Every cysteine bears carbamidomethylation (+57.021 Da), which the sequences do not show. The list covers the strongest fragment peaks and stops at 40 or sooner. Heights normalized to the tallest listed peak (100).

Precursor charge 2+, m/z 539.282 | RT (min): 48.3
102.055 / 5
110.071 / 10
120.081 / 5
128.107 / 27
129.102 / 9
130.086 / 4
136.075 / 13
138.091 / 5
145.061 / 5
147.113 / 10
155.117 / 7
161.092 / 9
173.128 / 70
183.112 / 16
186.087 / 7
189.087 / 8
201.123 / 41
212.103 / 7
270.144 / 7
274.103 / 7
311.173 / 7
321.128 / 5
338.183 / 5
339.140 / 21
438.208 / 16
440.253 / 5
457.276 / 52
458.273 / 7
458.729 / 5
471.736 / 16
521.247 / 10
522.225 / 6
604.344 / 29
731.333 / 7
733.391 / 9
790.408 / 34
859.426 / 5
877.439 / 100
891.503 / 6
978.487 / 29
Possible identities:
1) VTSGEFPNVK (prob. 0.99)
PTMs: none
Calculated mass: 1076.5502 Da
Matched intensity: 73%
Backbone bonds with an ion: 7 of 9
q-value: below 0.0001
Observed mass: 1076.549 Da
Residues the ladder does not order: P7-V9
Fragment matches: 102.055 -> imm E, 120.081 -> imm F, 129.102 -> y1-H2O, 130.086 -> y1-NH3, 145.061 -> int. SG, 147.113 -> y1, 161.092 -> int. TS-CO, 173.128 -> a2, 183.112 -> b2-H2O, 189.087 -> int. TS, 201.123 -> b2, 212.103 -> int. PN, 270.144 -> b3-H2O, 274.103 -> int. SGE, 311.173 -> int. PNV, 440.253 -> y4-NH3, 457.276 -> y4, 604.344 -> y5, 733.391 -> y6, 790.408 -> y7, 859.426 -> y8-H2O, 877.439 -> y8, 978.487 -> y9

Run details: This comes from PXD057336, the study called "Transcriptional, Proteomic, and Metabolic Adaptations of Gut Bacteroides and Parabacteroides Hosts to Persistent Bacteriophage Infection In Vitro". Cleavage enzyme: trypsin. Setup: Orbitrap Exploris 480, HCD.